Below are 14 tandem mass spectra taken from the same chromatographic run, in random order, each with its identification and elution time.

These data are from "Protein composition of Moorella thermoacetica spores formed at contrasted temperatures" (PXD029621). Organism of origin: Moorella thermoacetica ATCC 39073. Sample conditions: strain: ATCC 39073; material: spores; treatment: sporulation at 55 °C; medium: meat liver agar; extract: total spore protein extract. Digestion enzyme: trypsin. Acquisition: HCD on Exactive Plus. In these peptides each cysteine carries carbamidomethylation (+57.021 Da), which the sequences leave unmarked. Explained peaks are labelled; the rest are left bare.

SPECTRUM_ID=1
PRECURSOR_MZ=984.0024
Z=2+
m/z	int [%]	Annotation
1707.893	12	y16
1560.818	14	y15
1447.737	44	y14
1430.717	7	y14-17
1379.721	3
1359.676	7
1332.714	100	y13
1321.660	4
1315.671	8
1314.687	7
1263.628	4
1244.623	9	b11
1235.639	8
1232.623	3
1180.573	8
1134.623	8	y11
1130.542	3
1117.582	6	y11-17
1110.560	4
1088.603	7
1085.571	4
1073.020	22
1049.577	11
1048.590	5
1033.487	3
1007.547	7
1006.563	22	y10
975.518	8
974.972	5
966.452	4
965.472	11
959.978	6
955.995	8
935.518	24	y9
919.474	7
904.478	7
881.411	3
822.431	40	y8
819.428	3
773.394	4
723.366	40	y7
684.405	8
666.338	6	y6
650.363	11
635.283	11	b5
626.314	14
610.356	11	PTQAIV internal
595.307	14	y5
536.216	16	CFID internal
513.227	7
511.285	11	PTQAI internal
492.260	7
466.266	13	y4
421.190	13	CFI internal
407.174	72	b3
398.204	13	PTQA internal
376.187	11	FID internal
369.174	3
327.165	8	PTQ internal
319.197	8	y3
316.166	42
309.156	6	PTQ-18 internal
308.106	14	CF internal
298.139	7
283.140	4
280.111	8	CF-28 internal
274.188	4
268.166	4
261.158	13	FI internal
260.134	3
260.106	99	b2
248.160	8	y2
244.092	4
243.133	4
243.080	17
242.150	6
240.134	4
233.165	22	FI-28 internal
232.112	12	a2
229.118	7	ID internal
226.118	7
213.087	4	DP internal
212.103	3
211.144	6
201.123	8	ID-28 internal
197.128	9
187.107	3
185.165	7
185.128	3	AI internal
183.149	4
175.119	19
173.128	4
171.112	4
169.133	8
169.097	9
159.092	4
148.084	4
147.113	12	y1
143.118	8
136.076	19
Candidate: VCFIDPTQAIVGAEFATK
P(correct): 99%
Close rivals: none close
RT: 72.8 min

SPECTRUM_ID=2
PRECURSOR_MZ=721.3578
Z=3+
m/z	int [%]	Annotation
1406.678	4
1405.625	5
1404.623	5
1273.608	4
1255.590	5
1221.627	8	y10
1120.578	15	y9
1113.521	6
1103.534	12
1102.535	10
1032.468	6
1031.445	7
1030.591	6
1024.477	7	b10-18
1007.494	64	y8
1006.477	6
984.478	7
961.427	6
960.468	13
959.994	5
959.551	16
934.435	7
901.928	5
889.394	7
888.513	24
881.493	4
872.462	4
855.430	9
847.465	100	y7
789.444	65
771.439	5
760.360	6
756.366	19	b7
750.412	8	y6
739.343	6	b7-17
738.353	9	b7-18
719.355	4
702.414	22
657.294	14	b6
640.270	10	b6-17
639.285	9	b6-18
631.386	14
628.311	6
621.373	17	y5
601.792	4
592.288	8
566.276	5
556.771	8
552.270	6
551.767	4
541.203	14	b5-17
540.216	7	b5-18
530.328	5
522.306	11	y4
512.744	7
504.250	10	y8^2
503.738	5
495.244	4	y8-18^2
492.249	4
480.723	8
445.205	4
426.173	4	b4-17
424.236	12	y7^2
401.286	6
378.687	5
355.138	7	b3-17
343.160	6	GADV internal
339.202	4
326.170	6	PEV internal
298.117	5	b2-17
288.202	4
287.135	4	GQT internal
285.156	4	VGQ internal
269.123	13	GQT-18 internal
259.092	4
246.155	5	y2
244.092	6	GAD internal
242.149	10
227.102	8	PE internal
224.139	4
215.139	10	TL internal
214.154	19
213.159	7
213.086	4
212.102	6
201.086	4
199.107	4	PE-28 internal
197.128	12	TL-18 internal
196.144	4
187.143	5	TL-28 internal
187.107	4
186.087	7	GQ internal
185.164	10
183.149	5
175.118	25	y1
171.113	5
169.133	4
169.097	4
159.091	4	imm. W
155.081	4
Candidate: QWGADVVGQTLCPEVYLAR
P(correct): 90%
Close rivals: none close
RT: 70.5 min

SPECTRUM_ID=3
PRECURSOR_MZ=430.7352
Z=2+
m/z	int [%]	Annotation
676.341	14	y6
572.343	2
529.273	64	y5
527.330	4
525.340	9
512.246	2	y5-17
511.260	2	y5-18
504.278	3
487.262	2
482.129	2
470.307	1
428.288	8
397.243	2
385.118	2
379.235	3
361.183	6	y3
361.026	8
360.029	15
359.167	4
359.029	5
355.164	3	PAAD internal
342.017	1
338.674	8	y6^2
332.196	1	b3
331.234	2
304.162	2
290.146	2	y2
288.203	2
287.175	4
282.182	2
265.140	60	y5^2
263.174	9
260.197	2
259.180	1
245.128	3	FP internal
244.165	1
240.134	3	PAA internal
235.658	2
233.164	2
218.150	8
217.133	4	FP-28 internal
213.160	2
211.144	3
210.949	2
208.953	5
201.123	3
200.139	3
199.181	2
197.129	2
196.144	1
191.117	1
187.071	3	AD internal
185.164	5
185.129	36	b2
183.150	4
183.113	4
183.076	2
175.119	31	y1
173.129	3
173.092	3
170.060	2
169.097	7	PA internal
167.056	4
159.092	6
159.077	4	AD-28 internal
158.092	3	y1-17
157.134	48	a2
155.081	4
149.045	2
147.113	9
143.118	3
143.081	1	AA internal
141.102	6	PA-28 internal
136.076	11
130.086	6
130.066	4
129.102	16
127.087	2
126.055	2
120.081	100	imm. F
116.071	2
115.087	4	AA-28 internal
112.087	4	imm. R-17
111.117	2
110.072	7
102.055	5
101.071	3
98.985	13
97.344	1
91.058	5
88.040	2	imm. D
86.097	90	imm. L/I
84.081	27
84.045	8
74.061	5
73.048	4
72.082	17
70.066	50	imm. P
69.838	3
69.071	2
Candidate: ALFPAADR
P(correct): 95%
Close rivals: none close
RT: 37.9 min

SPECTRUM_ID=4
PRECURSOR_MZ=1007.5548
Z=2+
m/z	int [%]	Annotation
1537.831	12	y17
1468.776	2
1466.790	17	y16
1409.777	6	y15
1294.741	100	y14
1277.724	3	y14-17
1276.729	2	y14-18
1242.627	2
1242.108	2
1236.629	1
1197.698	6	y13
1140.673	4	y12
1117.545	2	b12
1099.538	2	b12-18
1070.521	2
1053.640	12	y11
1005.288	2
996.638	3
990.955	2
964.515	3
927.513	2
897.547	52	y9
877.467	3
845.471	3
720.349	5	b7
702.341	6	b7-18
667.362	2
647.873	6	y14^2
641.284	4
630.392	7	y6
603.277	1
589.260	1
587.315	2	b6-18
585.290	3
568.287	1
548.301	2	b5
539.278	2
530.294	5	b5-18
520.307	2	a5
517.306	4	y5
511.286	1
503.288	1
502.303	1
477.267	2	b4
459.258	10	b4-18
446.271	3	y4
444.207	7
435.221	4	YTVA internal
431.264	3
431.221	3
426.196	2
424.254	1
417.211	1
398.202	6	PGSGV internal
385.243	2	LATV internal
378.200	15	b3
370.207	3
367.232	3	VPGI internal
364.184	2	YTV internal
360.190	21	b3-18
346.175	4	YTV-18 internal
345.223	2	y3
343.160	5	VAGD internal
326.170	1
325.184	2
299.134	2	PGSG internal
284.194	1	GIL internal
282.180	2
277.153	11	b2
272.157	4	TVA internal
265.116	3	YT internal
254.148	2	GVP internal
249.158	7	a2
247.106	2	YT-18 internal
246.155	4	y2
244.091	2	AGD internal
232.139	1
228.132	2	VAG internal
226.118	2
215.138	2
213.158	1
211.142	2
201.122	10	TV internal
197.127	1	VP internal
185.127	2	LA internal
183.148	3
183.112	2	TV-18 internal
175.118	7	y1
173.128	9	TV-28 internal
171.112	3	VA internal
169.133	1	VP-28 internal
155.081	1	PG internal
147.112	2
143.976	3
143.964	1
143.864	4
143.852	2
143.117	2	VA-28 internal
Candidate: LYTVAGDPGSGVPGILATVAR
P(correct): 99%
Close rivals: none close
RT: 70.3 min

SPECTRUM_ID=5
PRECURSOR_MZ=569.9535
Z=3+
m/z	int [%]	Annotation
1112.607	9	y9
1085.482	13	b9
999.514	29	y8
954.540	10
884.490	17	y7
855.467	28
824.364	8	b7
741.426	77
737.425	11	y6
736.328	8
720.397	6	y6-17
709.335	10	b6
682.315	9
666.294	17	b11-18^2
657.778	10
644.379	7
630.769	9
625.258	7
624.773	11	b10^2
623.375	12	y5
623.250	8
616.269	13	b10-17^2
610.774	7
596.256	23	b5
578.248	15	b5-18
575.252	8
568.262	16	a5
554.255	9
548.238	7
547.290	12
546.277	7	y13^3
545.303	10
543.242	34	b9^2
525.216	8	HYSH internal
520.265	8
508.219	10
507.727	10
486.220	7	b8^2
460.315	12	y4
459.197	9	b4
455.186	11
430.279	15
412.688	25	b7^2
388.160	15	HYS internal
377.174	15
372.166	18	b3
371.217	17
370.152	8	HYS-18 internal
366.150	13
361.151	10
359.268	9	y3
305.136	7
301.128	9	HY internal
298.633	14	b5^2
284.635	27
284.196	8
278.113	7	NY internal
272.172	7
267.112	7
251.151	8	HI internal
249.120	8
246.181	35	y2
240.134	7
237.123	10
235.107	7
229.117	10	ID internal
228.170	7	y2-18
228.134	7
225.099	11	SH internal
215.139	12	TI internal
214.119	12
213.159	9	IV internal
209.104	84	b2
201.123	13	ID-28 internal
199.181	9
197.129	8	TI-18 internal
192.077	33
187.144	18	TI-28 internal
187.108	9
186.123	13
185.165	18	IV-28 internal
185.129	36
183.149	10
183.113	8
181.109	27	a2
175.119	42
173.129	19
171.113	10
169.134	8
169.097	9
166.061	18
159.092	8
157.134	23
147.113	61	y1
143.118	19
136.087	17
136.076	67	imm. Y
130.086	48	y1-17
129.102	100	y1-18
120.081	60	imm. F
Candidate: AHYSHIDFNYTIVK
P(correct): 99%
Close rivals: none close
RT: 45.1 min

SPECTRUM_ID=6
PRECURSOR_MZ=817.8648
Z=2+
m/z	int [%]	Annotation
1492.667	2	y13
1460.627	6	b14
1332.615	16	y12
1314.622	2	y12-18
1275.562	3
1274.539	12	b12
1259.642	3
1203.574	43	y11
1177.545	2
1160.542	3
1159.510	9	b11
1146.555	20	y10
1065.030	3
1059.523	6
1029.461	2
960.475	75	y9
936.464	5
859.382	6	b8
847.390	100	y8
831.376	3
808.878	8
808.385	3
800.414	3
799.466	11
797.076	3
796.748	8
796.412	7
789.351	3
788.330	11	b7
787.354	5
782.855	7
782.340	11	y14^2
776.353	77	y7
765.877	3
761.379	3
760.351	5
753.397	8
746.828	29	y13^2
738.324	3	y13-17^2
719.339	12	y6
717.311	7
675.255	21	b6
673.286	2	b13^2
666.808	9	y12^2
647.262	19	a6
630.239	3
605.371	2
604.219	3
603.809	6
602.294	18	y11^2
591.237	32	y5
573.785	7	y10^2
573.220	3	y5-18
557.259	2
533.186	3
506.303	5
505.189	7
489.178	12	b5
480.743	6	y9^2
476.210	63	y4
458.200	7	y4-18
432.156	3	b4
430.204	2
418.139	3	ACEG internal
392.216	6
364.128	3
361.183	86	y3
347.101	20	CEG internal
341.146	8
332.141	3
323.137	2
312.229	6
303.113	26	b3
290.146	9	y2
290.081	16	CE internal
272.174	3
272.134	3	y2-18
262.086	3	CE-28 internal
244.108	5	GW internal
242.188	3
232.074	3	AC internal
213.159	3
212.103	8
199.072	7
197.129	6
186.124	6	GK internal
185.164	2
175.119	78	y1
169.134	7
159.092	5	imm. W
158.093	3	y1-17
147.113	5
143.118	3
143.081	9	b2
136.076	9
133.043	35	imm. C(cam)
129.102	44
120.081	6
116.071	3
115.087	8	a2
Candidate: AACEGWLAGKDDADR
P(correct): 99%
Close rivals: none close
RT: 34.8 min

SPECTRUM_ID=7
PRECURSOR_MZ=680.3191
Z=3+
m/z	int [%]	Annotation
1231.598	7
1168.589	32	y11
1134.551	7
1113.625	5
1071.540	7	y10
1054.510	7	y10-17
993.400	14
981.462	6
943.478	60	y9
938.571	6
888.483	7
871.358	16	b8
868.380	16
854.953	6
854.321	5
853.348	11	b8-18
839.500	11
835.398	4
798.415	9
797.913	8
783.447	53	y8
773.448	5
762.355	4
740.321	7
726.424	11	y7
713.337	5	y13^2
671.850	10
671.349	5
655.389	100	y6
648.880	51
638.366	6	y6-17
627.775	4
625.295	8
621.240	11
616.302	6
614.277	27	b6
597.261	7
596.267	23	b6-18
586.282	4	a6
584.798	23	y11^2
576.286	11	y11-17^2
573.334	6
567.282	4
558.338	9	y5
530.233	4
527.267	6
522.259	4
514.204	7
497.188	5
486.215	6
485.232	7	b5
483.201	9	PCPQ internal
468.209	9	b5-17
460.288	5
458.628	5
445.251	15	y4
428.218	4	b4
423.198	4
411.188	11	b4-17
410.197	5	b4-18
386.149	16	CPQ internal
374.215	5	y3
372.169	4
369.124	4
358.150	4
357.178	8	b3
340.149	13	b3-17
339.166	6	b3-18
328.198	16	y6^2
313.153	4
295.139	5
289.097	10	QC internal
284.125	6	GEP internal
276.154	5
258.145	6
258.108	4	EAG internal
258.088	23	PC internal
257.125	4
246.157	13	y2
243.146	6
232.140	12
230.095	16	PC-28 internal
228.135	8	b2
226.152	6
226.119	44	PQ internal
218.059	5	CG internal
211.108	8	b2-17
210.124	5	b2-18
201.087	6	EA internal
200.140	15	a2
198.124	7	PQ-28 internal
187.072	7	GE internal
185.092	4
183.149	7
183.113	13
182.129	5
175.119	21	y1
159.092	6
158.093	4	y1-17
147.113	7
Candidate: QVEAGEPCPQCGAPLAQAR
P(correct): 99%
Close rivals: none close
RT: 35.3 min

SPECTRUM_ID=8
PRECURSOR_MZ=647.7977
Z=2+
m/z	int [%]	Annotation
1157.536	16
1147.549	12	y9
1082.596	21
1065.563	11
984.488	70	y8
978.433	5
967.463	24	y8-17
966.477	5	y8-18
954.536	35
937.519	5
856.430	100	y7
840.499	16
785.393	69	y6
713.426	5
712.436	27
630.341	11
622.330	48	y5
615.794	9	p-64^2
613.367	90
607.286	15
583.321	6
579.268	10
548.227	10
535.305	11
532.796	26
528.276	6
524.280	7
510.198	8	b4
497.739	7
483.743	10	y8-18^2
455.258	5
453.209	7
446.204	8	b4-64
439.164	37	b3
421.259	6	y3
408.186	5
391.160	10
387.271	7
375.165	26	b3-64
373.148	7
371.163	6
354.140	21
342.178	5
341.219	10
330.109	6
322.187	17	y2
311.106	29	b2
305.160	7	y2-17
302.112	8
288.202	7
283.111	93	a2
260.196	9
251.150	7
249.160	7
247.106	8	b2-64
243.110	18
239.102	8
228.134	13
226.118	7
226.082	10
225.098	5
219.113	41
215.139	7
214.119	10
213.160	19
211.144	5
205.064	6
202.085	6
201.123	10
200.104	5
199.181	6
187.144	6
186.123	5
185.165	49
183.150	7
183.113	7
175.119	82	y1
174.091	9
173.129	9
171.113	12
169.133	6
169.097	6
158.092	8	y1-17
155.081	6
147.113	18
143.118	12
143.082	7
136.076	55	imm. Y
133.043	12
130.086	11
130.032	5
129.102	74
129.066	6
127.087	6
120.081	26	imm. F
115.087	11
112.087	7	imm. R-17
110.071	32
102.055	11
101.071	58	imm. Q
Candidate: M(+15.99)YQAYSNVFR
P(correct): 99%
Close rivals: none close
Probably co-isolated: IVQNQVPEVLR, charge 2, m/z 647.88; its peaks: b2 = 213.160; y2 = 288.202; b3 = 341.219; y3 = 387.271; b4 = 455.258; b5 = 583.321; y5 = 613.367; y6 = 712.436; y8 = 954.536; y9 = 1082.596
RT: 43.8 min

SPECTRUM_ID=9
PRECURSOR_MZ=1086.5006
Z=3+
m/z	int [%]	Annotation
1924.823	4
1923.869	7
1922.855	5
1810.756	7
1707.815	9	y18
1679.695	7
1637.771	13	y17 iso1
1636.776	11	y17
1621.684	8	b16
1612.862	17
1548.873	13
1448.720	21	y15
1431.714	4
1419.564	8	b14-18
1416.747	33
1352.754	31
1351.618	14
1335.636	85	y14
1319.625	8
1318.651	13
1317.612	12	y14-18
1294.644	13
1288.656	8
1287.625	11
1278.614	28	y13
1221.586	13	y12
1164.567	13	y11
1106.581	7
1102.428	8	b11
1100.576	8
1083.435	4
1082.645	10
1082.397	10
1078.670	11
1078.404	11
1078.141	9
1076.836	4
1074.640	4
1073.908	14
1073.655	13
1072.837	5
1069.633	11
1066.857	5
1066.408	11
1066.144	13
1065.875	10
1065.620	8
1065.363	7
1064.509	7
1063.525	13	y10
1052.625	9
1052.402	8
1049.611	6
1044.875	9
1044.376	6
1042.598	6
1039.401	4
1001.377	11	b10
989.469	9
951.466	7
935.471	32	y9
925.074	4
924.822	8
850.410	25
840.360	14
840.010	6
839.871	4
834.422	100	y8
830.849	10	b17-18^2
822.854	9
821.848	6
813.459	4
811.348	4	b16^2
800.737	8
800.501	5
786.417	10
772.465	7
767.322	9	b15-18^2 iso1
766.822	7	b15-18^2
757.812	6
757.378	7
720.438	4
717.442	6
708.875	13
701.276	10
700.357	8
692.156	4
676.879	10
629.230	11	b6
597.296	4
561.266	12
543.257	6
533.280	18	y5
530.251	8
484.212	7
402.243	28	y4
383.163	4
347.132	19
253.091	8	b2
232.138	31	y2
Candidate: DHAGM(+15.99)TPSGMTFSTLAGMIGGGTQTPGFMGIGR
P(correct): 95%
Close rivals: none close
RT: 82.0 min

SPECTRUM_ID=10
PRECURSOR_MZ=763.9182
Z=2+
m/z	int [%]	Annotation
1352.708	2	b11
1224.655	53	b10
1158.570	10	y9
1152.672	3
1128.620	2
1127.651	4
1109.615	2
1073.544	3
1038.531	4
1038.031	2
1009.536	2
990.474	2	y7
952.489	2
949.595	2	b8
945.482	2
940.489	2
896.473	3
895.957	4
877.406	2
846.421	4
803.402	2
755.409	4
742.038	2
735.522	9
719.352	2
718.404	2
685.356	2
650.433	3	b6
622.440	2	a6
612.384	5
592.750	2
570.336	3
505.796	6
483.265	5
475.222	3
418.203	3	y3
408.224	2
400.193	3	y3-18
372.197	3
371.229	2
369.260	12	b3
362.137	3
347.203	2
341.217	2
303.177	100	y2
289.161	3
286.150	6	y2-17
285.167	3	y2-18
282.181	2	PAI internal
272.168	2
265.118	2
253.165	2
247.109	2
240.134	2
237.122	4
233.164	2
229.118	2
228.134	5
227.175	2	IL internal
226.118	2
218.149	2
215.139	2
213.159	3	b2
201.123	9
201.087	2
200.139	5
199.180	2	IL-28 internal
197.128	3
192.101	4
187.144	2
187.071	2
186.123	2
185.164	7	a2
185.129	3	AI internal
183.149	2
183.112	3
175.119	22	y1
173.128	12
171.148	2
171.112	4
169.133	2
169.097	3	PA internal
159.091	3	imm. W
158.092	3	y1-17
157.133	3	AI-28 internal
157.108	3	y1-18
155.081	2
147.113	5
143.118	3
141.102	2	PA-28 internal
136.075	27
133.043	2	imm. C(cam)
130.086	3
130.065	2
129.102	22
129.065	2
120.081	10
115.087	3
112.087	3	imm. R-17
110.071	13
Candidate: VLRPAILWCDQR
P(correct): 99%
Close rivals: none close
RT: 51.7 min

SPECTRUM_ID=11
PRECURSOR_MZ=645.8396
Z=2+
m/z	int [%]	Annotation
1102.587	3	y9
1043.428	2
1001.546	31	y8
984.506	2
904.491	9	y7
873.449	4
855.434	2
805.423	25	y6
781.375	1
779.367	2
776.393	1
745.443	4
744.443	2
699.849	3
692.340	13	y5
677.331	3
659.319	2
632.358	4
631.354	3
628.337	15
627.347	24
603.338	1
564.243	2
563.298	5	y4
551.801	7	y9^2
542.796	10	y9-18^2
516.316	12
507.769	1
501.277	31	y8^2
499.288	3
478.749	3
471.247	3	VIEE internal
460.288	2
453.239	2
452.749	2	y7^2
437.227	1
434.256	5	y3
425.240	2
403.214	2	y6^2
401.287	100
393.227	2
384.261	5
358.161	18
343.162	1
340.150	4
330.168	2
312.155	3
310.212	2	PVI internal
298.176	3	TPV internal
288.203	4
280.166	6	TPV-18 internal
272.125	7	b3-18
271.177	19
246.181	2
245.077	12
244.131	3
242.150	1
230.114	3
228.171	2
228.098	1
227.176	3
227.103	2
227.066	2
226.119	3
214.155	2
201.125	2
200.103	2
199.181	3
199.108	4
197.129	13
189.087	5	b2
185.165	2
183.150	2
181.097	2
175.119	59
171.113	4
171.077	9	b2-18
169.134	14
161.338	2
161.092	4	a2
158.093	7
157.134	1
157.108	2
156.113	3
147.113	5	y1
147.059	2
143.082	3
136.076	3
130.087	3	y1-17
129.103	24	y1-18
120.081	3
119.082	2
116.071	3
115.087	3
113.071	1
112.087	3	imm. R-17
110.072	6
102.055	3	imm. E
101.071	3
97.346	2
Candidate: TSTPVIEEMRK
P(correct): 99%
Close rivals: none close
RT: 30.5 min

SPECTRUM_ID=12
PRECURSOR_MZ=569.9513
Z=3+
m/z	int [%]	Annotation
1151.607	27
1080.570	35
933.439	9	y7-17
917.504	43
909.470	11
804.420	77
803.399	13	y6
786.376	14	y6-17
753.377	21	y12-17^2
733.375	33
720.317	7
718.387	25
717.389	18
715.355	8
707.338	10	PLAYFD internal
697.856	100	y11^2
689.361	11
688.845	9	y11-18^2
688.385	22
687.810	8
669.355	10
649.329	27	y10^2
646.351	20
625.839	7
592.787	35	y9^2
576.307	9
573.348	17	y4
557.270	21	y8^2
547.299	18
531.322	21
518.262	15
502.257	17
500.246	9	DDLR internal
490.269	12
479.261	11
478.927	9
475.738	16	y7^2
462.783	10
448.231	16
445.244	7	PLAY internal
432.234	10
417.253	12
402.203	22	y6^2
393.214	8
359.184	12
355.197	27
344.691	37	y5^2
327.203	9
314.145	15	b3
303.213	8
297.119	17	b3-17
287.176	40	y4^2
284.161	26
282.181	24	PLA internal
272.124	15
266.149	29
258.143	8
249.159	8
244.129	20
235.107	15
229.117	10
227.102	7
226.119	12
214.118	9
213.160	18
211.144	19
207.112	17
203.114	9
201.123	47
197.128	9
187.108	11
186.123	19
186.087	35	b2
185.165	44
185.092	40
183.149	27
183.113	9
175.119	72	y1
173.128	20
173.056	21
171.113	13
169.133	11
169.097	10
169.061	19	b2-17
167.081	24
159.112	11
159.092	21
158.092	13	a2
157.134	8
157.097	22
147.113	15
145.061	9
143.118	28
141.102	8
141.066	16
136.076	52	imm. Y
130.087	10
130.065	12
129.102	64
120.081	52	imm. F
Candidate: ANQPLAYFDDLRER
P(correct): 99%
Close rivals: none close
Probably co-isolated: DGVPSVAYLSADEVKR, charge 3, m/z 569.30; its peaks: b2 = 173.056; b3 = 272.124; y2 = 303.213; y4 = 531.322; y5 = 646.351; y6 = 717.389; y7 = 804.420; y8 = 917.504; y9 = 1080.570; y10 = 1151.607
RT: 49.0 min

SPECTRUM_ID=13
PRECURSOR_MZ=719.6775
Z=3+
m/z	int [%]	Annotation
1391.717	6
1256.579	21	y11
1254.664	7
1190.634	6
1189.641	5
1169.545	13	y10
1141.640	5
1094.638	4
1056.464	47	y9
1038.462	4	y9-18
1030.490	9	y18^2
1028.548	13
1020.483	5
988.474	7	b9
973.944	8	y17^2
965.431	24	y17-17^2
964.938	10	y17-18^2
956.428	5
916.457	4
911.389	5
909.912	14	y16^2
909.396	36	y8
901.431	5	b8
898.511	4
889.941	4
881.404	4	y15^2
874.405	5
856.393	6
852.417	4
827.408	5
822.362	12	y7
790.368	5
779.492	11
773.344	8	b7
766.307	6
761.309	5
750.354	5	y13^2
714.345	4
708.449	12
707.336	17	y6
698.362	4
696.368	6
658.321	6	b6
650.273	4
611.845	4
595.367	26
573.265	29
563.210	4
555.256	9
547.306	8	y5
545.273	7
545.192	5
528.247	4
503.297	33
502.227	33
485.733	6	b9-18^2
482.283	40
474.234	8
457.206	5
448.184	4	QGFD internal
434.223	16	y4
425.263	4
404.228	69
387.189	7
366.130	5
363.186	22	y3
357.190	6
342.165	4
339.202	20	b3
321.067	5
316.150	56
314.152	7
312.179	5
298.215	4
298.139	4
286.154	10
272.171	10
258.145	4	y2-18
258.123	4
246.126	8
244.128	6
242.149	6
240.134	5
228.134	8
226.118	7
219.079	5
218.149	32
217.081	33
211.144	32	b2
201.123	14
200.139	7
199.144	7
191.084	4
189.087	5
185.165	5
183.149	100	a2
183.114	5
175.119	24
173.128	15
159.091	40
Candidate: PIQGFDDKSIFSDCLASEK
P(correct): 99%
Close rivals: none close
RT: 57.2 min

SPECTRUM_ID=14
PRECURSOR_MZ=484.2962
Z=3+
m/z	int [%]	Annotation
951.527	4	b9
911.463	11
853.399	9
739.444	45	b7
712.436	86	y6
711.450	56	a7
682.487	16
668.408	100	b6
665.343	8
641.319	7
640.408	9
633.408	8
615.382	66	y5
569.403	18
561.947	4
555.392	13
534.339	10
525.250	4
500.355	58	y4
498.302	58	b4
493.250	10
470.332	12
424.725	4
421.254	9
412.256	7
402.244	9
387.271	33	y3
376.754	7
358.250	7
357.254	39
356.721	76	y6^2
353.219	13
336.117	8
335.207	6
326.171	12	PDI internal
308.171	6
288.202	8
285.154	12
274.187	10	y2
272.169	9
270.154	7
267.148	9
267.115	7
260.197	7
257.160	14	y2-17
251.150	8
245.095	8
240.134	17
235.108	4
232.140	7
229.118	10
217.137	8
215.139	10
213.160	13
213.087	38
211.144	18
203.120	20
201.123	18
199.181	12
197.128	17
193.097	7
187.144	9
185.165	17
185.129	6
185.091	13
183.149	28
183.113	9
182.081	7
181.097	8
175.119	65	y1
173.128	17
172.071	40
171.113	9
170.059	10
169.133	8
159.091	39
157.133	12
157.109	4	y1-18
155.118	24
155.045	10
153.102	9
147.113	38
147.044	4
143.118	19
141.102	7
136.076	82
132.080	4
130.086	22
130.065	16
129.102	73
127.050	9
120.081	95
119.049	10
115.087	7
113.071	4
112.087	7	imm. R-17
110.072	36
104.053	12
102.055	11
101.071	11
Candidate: RLLDLGAPDIIVR
P(correct): 99%
Close rivals: none close
RT: 59.4 min